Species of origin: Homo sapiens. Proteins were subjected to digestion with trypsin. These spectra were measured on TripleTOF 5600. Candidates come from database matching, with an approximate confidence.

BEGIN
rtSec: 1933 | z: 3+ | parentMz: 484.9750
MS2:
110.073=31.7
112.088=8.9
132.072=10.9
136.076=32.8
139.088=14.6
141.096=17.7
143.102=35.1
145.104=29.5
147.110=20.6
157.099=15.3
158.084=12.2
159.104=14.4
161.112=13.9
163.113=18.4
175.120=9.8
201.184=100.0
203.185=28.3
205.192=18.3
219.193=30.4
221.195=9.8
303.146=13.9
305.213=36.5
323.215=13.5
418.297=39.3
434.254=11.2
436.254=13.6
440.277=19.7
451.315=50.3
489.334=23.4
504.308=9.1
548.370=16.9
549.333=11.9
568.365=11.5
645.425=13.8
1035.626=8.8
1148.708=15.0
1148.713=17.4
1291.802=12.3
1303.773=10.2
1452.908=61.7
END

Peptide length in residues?
It has 7 residues.

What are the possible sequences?
#1 (itraq8)-LAYRPPK(itraq8) [0.99]

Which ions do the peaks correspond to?
- 1452.908: prec
- 451.315: y(1)
- 418.297: b(1)
- 305.213: tag ion
- 136.076: Y immonium
- 489.334: b(2)
- 548.370: y(2)
- 645.425: y(3)
- 323.215: y(3)^2
- 112.088: R-17 immonium
- 1035.626: y(6)

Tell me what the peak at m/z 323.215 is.
m/z 323.215: y(3)^2, the last 3 residues (PPK), charge 2+.

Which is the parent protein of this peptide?
Cytochrome c1, heme protein, mitochondrial (CYC1, P08574), residues 319 to 325.